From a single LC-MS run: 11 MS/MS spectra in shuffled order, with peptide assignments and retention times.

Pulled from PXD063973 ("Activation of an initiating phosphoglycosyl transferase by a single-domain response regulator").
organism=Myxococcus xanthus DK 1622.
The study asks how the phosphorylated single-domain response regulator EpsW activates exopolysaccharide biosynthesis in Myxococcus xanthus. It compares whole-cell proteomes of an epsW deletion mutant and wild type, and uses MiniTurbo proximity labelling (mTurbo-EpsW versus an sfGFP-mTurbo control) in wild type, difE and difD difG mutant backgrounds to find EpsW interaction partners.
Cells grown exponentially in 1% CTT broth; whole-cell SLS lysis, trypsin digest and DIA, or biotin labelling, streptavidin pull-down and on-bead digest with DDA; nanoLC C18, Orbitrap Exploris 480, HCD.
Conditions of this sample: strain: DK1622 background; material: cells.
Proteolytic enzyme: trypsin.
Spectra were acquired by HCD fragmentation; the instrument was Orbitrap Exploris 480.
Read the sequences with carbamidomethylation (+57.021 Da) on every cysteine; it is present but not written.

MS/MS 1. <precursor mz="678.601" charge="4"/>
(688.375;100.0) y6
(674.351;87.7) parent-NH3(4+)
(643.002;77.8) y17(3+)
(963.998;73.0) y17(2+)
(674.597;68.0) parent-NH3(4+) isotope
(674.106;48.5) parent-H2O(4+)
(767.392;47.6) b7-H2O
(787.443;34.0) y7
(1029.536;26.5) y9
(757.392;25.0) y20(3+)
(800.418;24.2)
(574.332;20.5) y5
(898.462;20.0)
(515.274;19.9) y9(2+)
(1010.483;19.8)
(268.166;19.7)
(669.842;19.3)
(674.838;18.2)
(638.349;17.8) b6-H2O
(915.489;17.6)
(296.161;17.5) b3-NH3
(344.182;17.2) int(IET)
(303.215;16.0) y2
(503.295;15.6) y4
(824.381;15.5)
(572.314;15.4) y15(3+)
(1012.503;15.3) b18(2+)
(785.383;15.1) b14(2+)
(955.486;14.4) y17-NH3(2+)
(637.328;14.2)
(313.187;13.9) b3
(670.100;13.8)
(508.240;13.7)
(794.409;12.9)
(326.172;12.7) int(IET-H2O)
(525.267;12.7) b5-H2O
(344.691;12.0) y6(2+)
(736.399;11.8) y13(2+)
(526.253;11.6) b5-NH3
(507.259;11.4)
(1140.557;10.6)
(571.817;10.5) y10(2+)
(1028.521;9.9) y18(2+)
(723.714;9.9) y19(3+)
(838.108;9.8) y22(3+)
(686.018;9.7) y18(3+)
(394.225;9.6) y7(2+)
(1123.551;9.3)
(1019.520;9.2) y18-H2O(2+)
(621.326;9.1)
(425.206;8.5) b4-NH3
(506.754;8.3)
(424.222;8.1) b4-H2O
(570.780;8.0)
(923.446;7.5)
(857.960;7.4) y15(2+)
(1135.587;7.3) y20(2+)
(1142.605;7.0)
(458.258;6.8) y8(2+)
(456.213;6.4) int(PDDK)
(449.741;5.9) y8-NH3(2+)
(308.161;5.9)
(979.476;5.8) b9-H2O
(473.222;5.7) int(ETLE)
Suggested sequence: QAIETLEPDDKDTLLNQVNAAEKR (prob. 0.99)
Recorded at 24.5 min

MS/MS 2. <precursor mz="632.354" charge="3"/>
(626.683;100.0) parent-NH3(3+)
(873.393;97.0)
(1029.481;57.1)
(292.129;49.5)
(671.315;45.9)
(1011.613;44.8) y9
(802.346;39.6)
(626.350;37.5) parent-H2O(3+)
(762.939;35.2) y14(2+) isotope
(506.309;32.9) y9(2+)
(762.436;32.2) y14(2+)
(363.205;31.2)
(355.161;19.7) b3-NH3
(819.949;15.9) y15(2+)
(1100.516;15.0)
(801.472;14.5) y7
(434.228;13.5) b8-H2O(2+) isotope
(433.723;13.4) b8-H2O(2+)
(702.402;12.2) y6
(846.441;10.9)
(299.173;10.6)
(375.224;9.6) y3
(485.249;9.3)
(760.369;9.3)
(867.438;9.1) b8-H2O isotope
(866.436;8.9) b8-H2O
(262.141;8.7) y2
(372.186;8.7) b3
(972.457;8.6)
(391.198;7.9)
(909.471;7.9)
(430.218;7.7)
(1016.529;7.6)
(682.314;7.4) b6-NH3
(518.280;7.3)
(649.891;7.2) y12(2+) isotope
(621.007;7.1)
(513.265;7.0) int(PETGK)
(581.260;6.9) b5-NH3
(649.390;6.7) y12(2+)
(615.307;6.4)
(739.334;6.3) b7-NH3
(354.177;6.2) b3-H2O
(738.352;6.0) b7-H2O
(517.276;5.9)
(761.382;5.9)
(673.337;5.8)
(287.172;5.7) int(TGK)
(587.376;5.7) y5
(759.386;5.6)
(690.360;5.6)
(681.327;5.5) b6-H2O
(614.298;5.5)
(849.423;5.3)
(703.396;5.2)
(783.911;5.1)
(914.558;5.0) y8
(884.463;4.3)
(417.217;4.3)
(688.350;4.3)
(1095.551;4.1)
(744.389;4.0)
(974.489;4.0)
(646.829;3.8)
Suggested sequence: QKDPETGKPLVDLVLDK (prob. 0.99)
Recorded at 26.3 min

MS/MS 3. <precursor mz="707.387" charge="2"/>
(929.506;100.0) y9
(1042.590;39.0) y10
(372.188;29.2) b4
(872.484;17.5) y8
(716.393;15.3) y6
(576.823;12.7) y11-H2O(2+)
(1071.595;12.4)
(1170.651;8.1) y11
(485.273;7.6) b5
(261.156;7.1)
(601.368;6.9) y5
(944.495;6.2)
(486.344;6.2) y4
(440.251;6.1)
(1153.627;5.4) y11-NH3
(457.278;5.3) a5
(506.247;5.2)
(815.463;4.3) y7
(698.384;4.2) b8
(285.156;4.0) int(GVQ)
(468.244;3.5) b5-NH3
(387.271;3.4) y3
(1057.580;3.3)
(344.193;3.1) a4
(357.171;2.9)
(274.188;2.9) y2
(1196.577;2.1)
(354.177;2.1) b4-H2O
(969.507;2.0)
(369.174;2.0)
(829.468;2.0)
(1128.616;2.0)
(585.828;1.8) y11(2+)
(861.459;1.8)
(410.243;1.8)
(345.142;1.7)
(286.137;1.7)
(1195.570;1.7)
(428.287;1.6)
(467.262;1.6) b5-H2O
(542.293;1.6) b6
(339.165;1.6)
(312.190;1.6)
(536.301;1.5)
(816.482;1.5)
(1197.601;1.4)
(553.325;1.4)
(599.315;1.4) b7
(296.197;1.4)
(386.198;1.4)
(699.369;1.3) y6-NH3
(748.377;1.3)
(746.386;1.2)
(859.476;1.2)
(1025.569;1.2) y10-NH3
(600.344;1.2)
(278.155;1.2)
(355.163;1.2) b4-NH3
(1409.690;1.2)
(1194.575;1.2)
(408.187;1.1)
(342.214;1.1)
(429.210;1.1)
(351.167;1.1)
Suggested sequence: SGVQIGGVDDVLVR (prob. 0.99)
Recorded at 27.5 min

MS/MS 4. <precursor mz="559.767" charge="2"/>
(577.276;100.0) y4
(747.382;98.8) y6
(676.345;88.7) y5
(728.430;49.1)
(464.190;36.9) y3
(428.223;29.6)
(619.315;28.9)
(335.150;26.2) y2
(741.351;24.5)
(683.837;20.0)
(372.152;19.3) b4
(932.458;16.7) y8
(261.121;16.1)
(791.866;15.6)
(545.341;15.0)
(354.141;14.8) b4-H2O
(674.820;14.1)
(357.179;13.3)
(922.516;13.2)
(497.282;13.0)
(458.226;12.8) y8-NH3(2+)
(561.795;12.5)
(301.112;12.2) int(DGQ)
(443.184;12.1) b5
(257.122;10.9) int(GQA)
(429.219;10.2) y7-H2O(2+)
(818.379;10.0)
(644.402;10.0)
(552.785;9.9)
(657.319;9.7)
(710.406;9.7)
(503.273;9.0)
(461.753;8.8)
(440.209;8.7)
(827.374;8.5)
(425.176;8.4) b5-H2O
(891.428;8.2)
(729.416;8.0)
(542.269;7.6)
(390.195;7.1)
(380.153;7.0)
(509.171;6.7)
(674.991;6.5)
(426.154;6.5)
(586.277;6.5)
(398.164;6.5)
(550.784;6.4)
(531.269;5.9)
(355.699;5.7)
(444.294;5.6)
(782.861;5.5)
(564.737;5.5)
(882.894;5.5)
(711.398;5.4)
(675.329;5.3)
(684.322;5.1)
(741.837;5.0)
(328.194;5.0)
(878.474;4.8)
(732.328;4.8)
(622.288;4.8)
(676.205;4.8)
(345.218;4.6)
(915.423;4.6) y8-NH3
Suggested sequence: ADGQAVLECR (prob. 0.99)
Likely also present: DQLTQATDEDEAGHPKLNEK, 4+, precursor 560.52. Ions: 357.179 [b3]; 390.195 [y3]; 657.319 [b6]; 728.430 [y6]; 922.516 [y8]
Recorded at 13.9 min

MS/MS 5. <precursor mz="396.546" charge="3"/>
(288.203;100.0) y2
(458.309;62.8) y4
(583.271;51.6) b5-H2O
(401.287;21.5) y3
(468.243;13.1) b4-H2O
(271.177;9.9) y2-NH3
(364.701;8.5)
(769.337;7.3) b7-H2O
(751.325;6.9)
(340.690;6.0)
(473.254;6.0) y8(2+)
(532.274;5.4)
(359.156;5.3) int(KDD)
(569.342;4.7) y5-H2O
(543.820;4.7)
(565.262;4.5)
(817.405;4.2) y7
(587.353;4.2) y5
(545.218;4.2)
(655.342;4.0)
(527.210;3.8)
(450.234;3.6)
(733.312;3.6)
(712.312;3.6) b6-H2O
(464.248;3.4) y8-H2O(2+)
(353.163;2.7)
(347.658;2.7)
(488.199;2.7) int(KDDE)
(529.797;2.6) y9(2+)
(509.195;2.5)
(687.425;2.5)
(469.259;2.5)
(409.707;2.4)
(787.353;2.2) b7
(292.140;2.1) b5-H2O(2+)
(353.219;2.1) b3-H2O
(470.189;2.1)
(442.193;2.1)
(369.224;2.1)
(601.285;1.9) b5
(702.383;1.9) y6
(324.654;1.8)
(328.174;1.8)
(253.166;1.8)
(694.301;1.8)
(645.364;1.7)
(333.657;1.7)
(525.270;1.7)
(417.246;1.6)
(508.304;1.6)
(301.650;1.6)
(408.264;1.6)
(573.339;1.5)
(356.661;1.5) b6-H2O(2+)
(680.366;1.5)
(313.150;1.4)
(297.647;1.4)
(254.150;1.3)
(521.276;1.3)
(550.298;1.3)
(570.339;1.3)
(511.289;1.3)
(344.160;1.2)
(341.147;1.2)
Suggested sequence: ELKDDEGILR (prob. 0.99)
Recorded at 16.6 min

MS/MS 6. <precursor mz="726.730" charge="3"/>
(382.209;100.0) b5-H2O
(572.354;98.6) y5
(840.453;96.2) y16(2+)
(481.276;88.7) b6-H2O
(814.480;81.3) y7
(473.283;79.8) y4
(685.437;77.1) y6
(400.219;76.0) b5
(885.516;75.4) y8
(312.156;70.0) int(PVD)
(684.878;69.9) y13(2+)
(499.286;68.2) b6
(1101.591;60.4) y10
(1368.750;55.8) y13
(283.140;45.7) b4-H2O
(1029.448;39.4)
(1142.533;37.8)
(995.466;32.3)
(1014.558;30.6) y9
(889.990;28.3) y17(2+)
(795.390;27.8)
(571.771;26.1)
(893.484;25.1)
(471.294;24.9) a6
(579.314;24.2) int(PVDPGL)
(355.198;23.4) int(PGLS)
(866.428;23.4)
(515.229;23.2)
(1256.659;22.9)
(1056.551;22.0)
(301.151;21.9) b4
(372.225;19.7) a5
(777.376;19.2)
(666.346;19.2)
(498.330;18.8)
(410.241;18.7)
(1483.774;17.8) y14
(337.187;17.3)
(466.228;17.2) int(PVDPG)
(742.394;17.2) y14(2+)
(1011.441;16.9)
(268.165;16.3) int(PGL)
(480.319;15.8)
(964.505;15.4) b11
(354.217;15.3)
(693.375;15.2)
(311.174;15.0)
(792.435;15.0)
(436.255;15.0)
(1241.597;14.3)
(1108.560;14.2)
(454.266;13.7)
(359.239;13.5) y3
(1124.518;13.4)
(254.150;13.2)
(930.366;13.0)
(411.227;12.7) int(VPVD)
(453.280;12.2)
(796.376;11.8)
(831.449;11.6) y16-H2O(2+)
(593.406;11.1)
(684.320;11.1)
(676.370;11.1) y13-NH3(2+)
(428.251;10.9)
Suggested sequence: AGATVVPVDPGLSEAELVNIAR (prob. 0.99)
Recorded at 34.7 min

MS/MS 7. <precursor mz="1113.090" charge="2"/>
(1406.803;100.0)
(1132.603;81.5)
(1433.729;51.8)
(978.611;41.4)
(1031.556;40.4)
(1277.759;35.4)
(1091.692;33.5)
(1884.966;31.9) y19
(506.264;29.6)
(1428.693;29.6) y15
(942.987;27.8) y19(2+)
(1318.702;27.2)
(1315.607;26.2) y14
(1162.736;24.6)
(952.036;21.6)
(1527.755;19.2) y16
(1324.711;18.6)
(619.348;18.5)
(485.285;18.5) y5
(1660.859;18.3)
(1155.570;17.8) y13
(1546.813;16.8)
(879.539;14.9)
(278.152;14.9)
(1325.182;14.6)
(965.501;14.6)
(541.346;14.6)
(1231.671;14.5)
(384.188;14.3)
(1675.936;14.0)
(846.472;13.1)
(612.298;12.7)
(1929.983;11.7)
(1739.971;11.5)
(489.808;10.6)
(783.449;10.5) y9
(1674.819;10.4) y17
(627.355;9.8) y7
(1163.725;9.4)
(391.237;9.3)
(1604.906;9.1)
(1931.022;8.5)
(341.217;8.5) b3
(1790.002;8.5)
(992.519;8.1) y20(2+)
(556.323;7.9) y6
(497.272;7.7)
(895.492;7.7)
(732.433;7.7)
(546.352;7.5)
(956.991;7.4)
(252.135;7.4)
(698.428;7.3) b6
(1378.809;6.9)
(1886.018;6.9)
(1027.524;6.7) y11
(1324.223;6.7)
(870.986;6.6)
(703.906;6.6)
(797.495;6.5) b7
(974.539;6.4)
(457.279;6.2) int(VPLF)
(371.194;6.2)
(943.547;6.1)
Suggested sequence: IQVPLFVLCGAEDGVAAPAAAR (prob. 0.99)
Likely also present: ALVTRPQLVLADEPTANLDSVTGQNIIDLMK, 3+, precursor 1112.60. Ions: 278.152 [y2]; 391.237 [y3]; 506.264 [y4]; 541.346 [b5]; 619.348 [y5]; 732.433 [y6]; 846.472 [y7]; 879.539 [b8]; 974.539 [y8]; 978.611 [b9]; 1031.556 [y9]; 1091.692 [b10]; 1132.603 [y10]; 1162.736 [b11]; 1231.671 [y11]; 1277.759 [b12]; 1318.702 [y12]; 1406.803 [b13]; 1433.729 [y13]; 1546.813 [y14]; 1604.906 [b15]; 1660.859 [y15]; 1675.936 [b16]
Recorded at 38.2 min

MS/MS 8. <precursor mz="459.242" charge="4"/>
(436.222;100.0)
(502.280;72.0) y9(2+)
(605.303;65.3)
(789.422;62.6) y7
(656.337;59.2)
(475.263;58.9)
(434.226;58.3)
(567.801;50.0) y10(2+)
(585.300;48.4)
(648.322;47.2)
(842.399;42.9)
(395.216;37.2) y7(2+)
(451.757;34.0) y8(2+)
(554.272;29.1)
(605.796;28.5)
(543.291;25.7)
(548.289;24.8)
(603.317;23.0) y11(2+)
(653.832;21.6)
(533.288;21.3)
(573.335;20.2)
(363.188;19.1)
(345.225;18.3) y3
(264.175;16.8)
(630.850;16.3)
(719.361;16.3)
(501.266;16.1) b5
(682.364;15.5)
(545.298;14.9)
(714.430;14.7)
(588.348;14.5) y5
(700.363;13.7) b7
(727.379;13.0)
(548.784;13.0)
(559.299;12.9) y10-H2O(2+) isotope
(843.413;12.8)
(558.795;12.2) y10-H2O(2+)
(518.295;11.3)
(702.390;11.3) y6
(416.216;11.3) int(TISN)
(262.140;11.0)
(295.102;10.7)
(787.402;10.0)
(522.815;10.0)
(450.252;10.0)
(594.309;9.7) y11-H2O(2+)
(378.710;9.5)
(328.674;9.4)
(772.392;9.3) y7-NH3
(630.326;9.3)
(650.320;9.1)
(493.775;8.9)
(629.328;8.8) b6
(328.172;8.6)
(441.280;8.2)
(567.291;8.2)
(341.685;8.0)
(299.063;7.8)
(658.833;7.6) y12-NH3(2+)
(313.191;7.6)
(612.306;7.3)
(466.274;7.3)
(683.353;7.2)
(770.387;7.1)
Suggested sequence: GKTVDQAMTISNKDVAR (prob. 0.99)
Likely also present: ARLEDAADVATDK, 3+, precursor 458.90. Ions: 262.140 [y2]; 363.188 [y3]; 434.226 [y4]; 585.300 [b5]; 648.322 [y6]; 656.337 [b6]; 719.361 [y7]; 727.379 [b7]; 842.399 [b8]
Recorded at 14.0 min

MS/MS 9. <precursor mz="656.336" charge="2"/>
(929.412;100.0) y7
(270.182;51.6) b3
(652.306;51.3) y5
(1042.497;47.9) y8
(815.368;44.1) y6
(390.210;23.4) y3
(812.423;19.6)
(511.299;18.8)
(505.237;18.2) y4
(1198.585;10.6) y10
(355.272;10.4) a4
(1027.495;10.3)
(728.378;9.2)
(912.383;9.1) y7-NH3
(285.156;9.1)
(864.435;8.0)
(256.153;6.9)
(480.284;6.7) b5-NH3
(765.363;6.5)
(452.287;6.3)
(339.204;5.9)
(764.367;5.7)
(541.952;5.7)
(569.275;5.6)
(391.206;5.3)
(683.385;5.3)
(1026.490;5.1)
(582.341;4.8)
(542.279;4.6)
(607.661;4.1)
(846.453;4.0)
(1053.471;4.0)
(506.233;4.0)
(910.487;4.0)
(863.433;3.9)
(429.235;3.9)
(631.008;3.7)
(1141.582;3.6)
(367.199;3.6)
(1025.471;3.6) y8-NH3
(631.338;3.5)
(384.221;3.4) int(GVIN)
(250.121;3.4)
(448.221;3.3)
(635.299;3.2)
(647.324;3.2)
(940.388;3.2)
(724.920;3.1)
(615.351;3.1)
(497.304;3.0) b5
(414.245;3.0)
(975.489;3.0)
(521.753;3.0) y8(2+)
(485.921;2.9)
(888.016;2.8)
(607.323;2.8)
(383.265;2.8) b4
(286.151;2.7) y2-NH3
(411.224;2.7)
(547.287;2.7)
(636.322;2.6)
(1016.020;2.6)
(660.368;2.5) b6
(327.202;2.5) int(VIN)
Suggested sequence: LGVINYFDSQR (prob. 0.99)
Likely also present: RGQGPETTIVHHAAPAPVAASVGVEYTAPAAPR, 5+, precursor 656.55. Ions: 414.245 [y4]; 511.299 [y5]; 683.385 [y7]; 846.453 [y8]; 975.489 [y9]
Recorded at 28.2 min

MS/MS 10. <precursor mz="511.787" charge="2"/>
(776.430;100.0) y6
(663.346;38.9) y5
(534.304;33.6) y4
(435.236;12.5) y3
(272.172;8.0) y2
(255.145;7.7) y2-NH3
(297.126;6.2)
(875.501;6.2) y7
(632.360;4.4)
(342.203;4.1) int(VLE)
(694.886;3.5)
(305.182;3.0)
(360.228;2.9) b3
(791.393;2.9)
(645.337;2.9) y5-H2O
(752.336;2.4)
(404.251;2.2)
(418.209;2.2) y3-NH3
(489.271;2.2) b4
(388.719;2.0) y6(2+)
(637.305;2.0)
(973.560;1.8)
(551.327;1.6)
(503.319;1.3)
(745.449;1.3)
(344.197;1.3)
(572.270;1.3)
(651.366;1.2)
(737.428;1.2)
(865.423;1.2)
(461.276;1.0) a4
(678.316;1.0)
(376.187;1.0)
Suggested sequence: FVLEVYPR (prob. 0.99)
Likely also present: FSAEKDLIEVVASK, 3+, precursor 512.61. Ions: 305.182 [y3]; 404.251 [y4]; 503.319 [y5]; 632.360 [y6]; 745.449 [y7]; 791.393 [b7]; 973.560 [y9]
Recorded at 27.6 min

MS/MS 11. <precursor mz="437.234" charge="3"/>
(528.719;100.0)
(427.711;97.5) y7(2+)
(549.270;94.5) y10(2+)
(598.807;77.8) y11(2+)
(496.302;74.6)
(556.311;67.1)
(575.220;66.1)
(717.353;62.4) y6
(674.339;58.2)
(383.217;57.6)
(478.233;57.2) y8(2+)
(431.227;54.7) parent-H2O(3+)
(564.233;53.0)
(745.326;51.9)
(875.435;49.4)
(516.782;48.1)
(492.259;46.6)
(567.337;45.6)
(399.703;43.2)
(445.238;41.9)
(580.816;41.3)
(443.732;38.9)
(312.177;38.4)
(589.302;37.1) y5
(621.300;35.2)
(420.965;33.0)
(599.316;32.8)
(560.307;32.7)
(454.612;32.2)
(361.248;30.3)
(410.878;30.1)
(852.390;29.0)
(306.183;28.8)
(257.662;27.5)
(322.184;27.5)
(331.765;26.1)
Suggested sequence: IVAATHQDLDAR (prob. 0.99)
Likely also present: RCEEVAALAHR, 3+, precursor 437.89. Ions: 312.177 [y2]; 383.217 [y3]; 496.302 [y4]; 567.337 [y5]; 745.326 [b6]
Recorded at 12.1 min